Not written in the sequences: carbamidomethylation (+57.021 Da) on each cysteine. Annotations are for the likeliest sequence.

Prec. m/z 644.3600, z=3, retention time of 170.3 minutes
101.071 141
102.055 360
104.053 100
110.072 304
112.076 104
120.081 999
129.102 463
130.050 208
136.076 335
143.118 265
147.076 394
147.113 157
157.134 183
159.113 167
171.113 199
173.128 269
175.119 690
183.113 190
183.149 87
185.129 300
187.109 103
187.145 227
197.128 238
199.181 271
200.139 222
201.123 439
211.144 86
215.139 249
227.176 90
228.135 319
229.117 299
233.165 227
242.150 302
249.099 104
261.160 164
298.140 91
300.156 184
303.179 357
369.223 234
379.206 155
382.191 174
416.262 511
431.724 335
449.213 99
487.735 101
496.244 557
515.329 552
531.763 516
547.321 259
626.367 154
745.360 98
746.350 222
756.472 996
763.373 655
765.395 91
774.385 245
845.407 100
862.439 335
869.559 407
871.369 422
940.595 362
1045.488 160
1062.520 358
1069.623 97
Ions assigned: 175.119 [y1], 303.179 [y2], 416.262 [y3], 515.329 [y4], 756.472 [y6], 869.559 [y7], 940.595 [y8], 379.206 [b3], 763.373 [b7], 382.191 [b7(2+)], 862.439 [b8], 431.724 [b8(2+)], 496.244 [b9(2+)], 1062.520 [b10], 531.763 [b10(2+)], 626.367 [y5-NH3], 249.099 [b2-NH3], 449.213 [b4-NH3], 745.360 [b7-H2O], 746.350 [b7-NH3], 845.407 [b8-NH3], 487.735 [b9-NH3(2+)], 1045.488 [b10-NH3], 101.071 [a1], 157.134 [int AI-CO], 173.128 [int LS-CO], 183.113 [int LS-H2O], 185.129 [int AI], 199.181 [int IL-CO], 200.139 [int QV-CO], 201.123 [int LS], 227.176 [int IL], 228.135 [int QV], 229.117 [int EV], 242.150 [int LQ], 298.140 [int PAE], 300.156 [int AEV], 102.055 [Imm-E], 110.072 [Imm-H]
First choice: QHLSPAEVEAILQVIQR, 99%
Formula: C85H143N25O26 | Calculated monoisotopic mass: 1930.0636 Da | Intensity explained: 66% | Cleavages seen: 10 of 16 | Protein match: Rab effector Noc2 (RPH3AL, Q9UNE2) | Location: 45-61 | Taxon: Homo sapiens | Precursor neutral mass: 1930.058 Da

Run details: Organism(s): Homo sapiens. The sample: material: prostate tissue, FFPE radical prostatectomy; method: Super-SILAC spike-in standard, Q Exactive; extract: whole cell protein extract, FASP digest, SAX fractionation. The peptides come from proteins digested with trypsin. The data were collected using HCD fragmentation.